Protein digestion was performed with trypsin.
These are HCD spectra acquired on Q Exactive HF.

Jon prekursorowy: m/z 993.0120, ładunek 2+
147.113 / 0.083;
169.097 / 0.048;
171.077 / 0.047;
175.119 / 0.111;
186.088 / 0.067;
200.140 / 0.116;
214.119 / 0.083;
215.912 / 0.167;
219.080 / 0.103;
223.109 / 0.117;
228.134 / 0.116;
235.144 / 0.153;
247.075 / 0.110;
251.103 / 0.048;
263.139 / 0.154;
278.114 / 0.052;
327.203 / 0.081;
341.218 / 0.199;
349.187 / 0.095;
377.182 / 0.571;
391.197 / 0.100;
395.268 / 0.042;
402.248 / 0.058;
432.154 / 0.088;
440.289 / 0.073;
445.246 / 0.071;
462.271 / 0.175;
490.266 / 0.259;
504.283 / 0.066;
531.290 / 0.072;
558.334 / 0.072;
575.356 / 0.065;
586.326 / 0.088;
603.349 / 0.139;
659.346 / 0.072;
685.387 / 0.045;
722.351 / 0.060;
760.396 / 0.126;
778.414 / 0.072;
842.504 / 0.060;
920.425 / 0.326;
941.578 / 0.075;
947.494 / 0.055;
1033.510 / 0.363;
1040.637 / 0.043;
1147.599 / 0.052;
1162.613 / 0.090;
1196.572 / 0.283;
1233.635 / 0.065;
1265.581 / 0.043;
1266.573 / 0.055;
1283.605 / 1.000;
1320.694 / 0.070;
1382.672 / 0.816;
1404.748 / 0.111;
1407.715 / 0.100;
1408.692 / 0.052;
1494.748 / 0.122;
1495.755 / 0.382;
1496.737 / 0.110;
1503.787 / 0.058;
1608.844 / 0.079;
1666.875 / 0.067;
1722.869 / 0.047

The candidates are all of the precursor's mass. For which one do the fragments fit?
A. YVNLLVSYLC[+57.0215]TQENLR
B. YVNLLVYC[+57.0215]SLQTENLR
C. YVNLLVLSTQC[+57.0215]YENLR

Choice A, YVNLLVSYLC[+57.0215]TQENLR.

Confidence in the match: 99%
Peaks accounted for:
- 1283.605: y10
- 1382.672: y11
- 377.182: b3
- 1495.755: y12
- 1033.510: y8
- 920.425: y7
- 1196.572: y9
- 490.266: b4
- 341.218: internal-NLL
- 462.271: a4
- 263.139: b2
- 235.144: a2
- 603.349: b5
- 760.396: y6
- 223.109: internal-SY-CO
- 200.140: internal-NL-CO
- 228.134: internal-NL
- 175.119: y1
- 349.187: a3
- 586.326: b5-NH3
- 214.119: internal-VN
- 327.203: internal-VNL
- 1608.844: y13
- 440.289: internal-VNLL
- 659.346: y5
- 531.290: y4
- 575.356: a5
- 402.248: y3
- 1266.573: y10-NH3
- 251.103: internal-SY
- 1722.869: y14
- 685.387: b6-NH3